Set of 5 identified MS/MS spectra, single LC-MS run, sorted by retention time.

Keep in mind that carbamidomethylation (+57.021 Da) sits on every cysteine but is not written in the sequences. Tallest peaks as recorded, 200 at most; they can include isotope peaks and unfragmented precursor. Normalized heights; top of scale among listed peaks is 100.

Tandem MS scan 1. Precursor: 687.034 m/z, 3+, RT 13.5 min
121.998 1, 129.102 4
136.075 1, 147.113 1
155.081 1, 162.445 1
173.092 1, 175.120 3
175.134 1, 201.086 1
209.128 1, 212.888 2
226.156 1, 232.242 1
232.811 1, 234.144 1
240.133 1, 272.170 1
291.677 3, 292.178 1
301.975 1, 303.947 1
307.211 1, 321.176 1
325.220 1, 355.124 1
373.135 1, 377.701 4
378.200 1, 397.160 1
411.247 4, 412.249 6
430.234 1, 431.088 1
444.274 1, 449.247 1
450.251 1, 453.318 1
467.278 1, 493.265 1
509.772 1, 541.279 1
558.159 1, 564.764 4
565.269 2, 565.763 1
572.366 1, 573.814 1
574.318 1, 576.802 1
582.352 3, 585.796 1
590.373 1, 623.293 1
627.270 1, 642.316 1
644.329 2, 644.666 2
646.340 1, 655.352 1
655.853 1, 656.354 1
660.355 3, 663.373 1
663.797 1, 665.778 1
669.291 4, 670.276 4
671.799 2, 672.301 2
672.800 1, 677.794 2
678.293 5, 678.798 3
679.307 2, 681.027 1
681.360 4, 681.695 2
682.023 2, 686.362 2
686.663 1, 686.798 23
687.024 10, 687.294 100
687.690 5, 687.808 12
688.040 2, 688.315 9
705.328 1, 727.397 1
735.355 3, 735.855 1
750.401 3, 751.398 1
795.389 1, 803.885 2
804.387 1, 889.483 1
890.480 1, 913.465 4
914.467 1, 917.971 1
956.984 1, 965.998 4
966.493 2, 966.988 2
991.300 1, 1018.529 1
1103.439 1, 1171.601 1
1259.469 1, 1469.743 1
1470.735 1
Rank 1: KPVKHPSDEKYSGLTASSK, firm
Formula: C90H147N25O30
Fragment assignments: 147.11 -> y1, 234.14 -> y2, 321.18 -> y3, 493.27 -> y5, 663.37 -> y7, 750.40 -> y8, 913.47 -> y9, 585.80 -> y11++, 735.36 -> y14++, 803.89 -> y15++, 966.00 -> y18++, 644.33 -> y18+++, 226.16 -> b2, 325.22 -> b3, 453.32 -> b4, 590.37 -> b5, 889.48 -> b8, 1018.53 -> b9, 509.77 -> b9++, 573.81 -> b10++, 655.35 -> b11++, 956.98 -> b18++, 129.10 -> y1-H2O, 646.34 -> y7-NH3, 576.80 -> y11-H2O++, 795.39 -> y15-NH3++, 209.13 -> b2-NH3, 307.21 -> b3-H2O, 572.37 -> b5-H2O, 681.03 -> p-H2O+++, 681.36 -> p-NH3+++, 136.08 -> immonium Y, 574.32 -> b10++ isotope, 644.67 -> y18+++ isotope, 655.85 -> b11++ isotope, 656.35 -> b11++ 2nd isotope, 681.70 -> p-NH3+++ isotope, 682.02 -> p-NH3+++ 2nd isotope, 735.86 -> y14++ isotope, 751.40 -> y8 isotope, 804.39 -> y15++ isotope, 890.48 -> b8 isotope, 914.47 -> y9 isotope, 966.49 -> y18++ isotope, 966.99 -> y18++ 2nd isotope

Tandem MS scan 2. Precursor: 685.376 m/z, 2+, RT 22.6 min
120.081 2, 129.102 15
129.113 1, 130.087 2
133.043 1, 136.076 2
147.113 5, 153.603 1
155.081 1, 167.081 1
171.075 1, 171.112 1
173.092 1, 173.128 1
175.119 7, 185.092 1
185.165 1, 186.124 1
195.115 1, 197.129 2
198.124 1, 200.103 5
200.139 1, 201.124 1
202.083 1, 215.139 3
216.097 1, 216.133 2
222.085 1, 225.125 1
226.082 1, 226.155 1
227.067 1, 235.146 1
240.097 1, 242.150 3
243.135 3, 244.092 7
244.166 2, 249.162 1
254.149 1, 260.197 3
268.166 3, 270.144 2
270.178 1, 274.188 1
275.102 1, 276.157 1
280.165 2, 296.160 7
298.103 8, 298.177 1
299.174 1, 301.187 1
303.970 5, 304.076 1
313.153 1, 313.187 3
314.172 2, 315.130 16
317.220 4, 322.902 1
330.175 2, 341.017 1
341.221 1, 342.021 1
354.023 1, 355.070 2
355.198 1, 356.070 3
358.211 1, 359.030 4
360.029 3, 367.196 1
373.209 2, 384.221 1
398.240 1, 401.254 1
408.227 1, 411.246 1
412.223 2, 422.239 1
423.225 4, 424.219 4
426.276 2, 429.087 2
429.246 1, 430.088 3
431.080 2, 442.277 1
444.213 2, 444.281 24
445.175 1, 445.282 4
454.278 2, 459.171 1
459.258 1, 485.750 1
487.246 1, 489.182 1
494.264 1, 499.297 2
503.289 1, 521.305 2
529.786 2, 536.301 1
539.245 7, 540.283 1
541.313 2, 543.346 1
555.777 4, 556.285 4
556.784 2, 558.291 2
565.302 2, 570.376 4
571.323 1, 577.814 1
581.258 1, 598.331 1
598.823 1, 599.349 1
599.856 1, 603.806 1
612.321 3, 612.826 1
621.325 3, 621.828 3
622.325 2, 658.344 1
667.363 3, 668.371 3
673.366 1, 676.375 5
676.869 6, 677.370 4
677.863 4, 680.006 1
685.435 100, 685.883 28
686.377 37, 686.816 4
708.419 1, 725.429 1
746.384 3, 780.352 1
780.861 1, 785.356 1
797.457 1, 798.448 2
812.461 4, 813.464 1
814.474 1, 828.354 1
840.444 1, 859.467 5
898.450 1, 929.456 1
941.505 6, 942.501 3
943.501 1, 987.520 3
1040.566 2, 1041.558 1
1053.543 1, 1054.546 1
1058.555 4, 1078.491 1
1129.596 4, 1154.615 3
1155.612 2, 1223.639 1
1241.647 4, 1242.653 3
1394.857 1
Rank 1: KSNVESALSHGLK, firm
Formula: C58H100N18O20
Fragment assignments: 147.11 -> y1, 260.20 -> y2, 317.22 -> y3, 454.28 -> y4, 541.31 -> y5, 725.43 -> y7, 812.46 -> y8, 941.51 -> y9, 1040.57 -> y10, 1154.62 -> y11, 577.81 -> y11++, 1241.65 -> y12, 621.33 -> y12++, 216.13 -> b2, 330.18 -> b3, 429.25 -> b4, 558.29 -> b5, 1053.54 -> b10, 555.78 -> b11++, 1223.64 -> b12, 612.32 -> b12++, 129.10 -> y1-H2O, 130.09 -> y1-NH3, 198.12 -> b2-H2O, 313.15 -> b3-NH3, 412.22 -> b4-NH3, 540.28 -> b5-H2O, 898.45 -> b9-H2O, 603.81 -> b12-NH3++, 676.38 -> p-H2O++, 676.87 -> p-NH3++, 612.83 -> b12++ isotope, 621.83 -> y12++ isotope, 622.33 -> y12++ 2nd isotope, 677.37 -> p-NH3++ isotope, 813.46 -> y8 isotope, 814.47 -> y8 2nd isotope, 942.50 -> y9 isotope, 943.50 -> y9 2nd isotope, 1054.55 -> b10 isotope, 1155.61 -> y11 isotope, 1242.65 -> y12 isotope
Probably mixed in: ELAAQLNEEAKR [z=2] - 175.12 -> y1, 243.14 -> b2, 314.17 -> b3, 746.38 -> y6, 859.47 -> y7, 987.52 -> y8, 1058.56 -> y9, 1129.60 -> y10

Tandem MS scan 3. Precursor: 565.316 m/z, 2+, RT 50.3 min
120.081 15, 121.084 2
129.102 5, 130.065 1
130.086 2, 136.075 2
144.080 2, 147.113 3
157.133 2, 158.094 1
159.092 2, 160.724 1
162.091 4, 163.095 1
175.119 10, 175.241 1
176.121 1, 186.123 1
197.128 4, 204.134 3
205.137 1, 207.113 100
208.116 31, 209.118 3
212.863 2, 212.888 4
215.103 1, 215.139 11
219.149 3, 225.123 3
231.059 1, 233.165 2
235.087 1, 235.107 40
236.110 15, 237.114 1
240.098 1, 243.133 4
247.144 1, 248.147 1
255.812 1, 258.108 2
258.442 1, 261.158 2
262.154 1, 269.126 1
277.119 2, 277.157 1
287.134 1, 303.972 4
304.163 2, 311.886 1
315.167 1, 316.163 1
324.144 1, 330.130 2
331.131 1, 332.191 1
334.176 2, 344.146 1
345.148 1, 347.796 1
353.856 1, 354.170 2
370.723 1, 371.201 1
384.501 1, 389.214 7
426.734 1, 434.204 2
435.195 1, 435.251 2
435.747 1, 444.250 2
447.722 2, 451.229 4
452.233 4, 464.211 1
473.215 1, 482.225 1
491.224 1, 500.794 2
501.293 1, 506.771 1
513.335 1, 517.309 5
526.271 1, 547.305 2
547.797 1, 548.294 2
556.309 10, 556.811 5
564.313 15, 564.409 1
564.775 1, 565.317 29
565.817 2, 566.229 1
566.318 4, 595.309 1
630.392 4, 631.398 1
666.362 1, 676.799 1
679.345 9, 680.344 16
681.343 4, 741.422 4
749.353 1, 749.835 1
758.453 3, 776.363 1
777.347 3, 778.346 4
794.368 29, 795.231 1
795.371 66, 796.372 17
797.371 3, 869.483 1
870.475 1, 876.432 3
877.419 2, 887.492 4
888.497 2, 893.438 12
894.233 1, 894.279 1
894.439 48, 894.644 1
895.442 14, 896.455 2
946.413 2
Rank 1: EIIQEKQNK, good
Formula: C48H84N14O17
Fragment assignments: 147.11 -> y1, 261.16 -> y2, 389.21 -> y3, 517.31 -> y4, 887.49 -> y7, 444.25 -> y7++, 500.79 -> y8++, 243.13 -> b2, 741.42 -> b6, 129.10 -> y1-H2O, 130.09 -> y1-NH3, 371.20 -> y3-H2O, 315.17 -> y5-NH3++, 870.48 -> y7-NH3, 435.25 -> y7-H2O++, 225.12 -> b2-H2O, 595.31 -> b5-H2O, 215.14 -> a2, 556.31 -> p-H2O++, 565.32 -> p++, 501.29 -> y8++ isotope, 556.81 -> p-H2O++ isotope, 565.82 -> p++ isotope, 888.50 -> y7 isotope

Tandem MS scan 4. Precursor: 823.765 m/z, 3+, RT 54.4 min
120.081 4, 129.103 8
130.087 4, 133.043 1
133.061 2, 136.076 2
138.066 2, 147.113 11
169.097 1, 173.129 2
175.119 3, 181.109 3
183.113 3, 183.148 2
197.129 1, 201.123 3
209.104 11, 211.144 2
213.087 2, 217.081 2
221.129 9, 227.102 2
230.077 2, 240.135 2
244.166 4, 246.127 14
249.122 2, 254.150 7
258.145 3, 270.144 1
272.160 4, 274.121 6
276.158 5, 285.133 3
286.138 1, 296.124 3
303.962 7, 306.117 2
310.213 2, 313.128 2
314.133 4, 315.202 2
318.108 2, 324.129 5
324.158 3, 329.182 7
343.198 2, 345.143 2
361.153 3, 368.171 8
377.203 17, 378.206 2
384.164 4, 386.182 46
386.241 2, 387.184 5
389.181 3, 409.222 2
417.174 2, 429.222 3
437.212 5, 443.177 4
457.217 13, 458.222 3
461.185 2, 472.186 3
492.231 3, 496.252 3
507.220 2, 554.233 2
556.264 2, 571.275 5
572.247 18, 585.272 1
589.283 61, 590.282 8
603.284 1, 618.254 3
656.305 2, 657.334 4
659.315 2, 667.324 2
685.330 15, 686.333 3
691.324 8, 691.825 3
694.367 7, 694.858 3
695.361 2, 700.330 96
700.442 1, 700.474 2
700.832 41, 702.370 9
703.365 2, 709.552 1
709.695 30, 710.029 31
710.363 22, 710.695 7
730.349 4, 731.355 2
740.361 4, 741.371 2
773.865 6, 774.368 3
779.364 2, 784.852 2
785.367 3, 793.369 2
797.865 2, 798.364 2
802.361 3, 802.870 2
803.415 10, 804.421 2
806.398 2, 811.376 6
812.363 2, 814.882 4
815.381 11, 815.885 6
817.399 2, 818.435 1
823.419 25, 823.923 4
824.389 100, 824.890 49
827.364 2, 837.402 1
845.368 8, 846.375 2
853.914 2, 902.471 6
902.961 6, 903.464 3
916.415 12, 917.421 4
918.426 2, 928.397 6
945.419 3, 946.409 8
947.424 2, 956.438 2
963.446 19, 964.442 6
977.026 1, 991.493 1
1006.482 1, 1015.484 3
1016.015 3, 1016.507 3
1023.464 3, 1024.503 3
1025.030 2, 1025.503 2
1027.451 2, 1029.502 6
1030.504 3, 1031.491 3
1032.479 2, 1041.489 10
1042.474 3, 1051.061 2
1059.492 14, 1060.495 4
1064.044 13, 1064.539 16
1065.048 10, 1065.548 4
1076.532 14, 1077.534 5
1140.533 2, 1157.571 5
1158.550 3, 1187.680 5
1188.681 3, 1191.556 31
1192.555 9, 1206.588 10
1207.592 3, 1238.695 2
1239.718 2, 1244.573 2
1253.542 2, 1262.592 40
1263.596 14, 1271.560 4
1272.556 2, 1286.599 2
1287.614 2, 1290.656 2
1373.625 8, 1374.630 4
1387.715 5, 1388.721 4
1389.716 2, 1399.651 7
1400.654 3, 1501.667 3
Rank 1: LSAAPPEPATFPPFSGVRPQGMSK, good
Formula: C112H173N29O32S
Fragment assignments: 147.11 -> y1, 324.16 -> y6++, 803.42 -> y7, 902.47 -> y8, 1290.66 -> y12, 1387.72 -> y13, 694.37 -> y13++, 818.44 -> y15++, 1064.04 -> y20++, 201.12 -> b2, 272.16 -> b3, 343.20 -> b4, 129.10 -> y1-H2O, 130.09 -> y1-NH3, 1029.50 -> y10-NH3, 183.11 -> b2-H2O, 254.15 -> b3-H2O, 902.96 -> b18-H2O++, 1016.02 -> b20-NH3++, 173.13 -> a2, 244.17 -> a3, 315.20 -> a4, 120.08 -> immonium F, 804.42 -> y7 isotope, 903.46 -> b18-H2O++ isotope, 1030.50 -> y10-NH3 isotope, 1064.54 -> y20++ isotope, 1065.05 -> y20++ 2nd isotope, 1065.55 -> y20++ 3rd isotope, 1388.72 -> y13 isotope, 1389.72 -> y13 2nd isotope

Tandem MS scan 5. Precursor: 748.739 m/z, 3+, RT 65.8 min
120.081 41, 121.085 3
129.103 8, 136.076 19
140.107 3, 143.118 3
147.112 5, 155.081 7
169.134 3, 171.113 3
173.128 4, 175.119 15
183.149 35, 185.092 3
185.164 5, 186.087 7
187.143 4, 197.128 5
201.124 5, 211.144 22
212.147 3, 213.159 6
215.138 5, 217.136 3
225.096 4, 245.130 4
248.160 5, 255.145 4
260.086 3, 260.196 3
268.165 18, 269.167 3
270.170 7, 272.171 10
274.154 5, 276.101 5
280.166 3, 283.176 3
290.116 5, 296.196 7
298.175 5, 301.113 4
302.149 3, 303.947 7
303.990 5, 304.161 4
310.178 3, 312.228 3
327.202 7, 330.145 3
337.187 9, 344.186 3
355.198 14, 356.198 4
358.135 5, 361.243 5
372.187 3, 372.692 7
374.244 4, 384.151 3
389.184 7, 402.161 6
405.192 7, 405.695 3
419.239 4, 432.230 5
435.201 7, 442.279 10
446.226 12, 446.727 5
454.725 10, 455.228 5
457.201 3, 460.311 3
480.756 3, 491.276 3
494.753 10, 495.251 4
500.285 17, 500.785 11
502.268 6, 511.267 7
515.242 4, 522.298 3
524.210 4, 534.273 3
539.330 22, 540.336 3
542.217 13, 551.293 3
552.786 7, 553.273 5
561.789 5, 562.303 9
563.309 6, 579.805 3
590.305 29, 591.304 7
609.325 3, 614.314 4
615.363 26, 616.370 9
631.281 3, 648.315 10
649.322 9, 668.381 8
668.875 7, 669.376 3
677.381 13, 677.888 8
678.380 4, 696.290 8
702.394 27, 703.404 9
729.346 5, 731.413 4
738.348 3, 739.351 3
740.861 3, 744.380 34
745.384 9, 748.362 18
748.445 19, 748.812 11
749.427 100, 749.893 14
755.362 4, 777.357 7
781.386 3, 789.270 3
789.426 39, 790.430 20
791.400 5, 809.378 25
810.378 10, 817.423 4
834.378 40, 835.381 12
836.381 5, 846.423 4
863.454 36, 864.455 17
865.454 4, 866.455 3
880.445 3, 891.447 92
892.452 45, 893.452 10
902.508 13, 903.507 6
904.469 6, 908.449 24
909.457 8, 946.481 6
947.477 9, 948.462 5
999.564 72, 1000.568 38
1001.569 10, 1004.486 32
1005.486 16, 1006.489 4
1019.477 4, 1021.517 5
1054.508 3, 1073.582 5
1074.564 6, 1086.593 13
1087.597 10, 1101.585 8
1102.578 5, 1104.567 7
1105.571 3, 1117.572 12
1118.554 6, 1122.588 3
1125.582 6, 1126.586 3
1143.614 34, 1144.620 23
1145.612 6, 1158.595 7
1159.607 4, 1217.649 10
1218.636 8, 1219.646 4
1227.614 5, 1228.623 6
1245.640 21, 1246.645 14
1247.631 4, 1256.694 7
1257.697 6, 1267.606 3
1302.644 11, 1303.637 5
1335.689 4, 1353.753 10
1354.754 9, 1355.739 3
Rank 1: RTFGGAPGFPLGSPLSSPVFPR, firm
Formula: C105H158N28O27
Fragment assignments: 175.12 -> y1, 272.17 -> y2, 419.24 -> y3, 615.36 -> y5, 702.39 -> y6, 789.43 -> y7, 902.51 -> y8, 999.56 -> y9, 500.29 -> y9++, 1086.59 -> y10, 1143.61 -> y11, 1256.69 -> y12, 1353.75 -> y13, 677.38 -> y13++, 590.31 -> b6, 344.19 -> b7++, 744.38 -> b8, 372.69 -> b8++, 891.45 -> b9, 446.23 -> b9++, 494.75 -> b10++, 1101.59 -> b11, 551.29 -> b11++, 1158.60 -> b12, 579.81 -> b12++, 1245.64 -> b13, 255.15 -> y2-NH3, 491.28 -> y9-H2O++, 668.38 -> y13-H2O++, 1227.61 -> b13-H2O, 1228.62 -> b13-NH3, 614.31 -> b13-H2O++, 904.47 -> b19-H2O++, 863.45 -> a9, 1073.58 -> a11, 1217.65 -> a13, 143.12 -> int(LG-CO), 155.08 -> int(PG), 169.13 -> int(PV-CO), 171.11 -> int(LG), 173.13 -> int(LS-CO), 183.15 -> int(PL-CO), 185.09 -> int(SP), 186.09 -> int(GGA), 197.13 -> int(PV), 201.12 -> int(LS), 211.14 -> int(PL), 217.14 -> int(FP-CO), 245.13 -> int(FP), 268.17 -> int(PLG), 280.17 -> int(SPL-H2O), 298.18 -> int(SPL), 302.15 -> int(PGF), 355.20 -> int(PLGS), 120.08 -> immonium F, 121.09 -> immonium F isotope, 212.15 -> int(PL) isotope, 269.17 -> int(PLG) isotope, 356.20 -> int(PLGS) isotope, 446.73 -> b9++ isotope, 495.25 -> b10++ isotope, 500.79 -> y9++ isotope, 591.30 -> b6 isotope, 616.37 -> y5 isotope, 677.89 -> y13++ isotope, 745.38 -> b8 isotope, 790.43 -> y7 isotope, 864.46 -> a9 isotope, 865.45 -> a9 2nd isotope, 866.46 -> a9 3rd isotope, 892.45 -> b9 isotope, 893.45 -> b9 2nd isotope, 903.51 -> y8 isotope, 1000.57 -> y9 isotope, 1001.57 -> y9 2nd isotope, 1087.60 -> y10 isotope, 1144.62 -> y11 isotope, 1159.61 -> b12 isotope, 1246.65 -> b13 isotope, 1257.70 -> y12 isotope, 1354.75 -> y13 isotope
Probably mixed in: SHSTEPGLVLTLGQGDVGQLGLGENVMER [z=4] - 225.10 -> b2, 304.16 -> y2, 435.20 -> y3, 534.27 -> y4, 542.22 -> b5, 648.32 -> y5, 696.29 -> b7, 777.36 -> y6, 809.38 -> b8, 834.38 -> y7, 908.45 -> b9, 1004.49 -> y9, 1117.57 -> y10, 1302.64 -> y12

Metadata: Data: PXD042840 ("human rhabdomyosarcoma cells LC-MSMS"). Taxonomy: Homo sapiens. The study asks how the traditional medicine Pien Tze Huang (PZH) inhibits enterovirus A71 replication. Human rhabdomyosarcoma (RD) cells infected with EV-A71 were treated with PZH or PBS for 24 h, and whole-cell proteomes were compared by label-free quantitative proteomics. Conditions of this sample: run type: blank. The protease used was trypsin. The instrument in this experiment was Q Exactive HF; ions were fragmented by HCD.